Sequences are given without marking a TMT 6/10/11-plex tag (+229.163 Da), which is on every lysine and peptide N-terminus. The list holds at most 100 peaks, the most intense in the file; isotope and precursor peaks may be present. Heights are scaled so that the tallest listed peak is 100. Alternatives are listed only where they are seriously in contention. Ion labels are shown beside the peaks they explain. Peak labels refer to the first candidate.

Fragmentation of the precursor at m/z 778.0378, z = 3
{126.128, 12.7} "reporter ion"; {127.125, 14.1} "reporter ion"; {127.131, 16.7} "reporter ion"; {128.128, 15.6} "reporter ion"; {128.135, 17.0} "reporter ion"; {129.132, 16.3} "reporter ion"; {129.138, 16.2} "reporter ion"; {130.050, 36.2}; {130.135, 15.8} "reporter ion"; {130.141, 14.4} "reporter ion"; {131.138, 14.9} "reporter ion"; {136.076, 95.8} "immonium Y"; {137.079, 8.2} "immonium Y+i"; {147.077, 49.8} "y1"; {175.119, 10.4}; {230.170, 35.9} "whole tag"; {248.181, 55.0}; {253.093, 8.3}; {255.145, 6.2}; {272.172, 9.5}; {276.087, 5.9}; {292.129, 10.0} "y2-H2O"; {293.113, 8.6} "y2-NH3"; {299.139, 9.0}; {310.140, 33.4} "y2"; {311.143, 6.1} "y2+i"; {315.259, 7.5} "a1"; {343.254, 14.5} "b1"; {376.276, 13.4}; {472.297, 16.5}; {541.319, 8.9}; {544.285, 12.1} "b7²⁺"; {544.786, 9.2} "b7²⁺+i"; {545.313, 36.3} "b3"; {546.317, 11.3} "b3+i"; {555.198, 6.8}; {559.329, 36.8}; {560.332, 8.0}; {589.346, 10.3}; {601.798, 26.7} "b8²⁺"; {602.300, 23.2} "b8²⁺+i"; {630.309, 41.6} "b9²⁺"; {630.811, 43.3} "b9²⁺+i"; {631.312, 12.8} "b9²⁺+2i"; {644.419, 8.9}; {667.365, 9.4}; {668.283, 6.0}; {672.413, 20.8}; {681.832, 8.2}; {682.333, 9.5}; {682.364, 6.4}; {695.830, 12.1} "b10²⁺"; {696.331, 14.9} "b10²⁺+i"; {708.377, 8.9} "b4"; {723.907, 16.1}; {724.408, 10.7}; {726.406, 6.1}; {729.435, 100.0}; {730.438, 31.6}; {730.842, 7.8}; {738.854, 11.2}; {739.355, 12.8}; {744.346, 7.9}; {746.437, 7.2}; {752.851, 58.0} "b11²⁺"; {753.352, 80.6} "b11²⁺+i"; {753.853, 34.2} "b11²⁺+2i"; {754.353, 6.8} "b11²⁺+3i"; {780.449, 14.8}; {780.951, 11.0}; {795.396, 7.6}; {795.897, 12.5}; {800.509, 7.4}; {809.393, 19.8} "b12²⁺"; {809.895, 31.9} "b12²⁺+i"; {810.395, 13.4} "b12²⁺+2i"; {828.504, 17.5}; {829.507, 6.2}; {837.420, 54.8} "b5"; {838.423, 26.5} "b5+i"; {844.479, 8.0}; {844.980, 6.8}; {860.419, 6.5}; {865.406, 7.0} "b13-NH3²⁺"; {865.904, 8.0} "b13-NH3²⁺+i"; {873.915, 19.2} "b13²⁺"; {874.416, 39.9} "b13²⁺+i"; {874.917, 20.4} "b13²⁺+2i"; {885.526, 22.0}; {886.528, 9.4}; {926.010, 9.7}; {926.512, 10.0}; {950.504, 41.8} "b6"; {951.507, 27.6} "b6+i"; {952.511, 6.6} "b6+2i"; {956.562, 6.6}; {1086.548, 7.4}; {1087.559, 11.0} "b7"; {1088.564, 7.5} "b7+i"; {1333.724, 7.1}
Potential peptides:
  LSDYEIHDGMNLELYYQ (confidence 99%)
Calculated monoisotopic mass: 2331.0932 Da | Error: -0.7 ppm | Matched intensity: 63% | Source protein: Ubiquitin-like protein 5 (ubl, Q9V998) | Position in protein: 57-73 | Neutral mass: 2331.092 Da | Order taken from the database: S2-D3, L14-Y15

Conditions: Taxon: Drosophila melanogaster. Sample details: run type: fraction series; strain: w1118; material: thorax (skeletal muscle), male; mixed conditions: age 1 week and 8 weeks; fraction: 11. Enzymatic digestion was performed using trypsin. Precursors were fragmented using HCD; instrument: Orbitrap Fusion.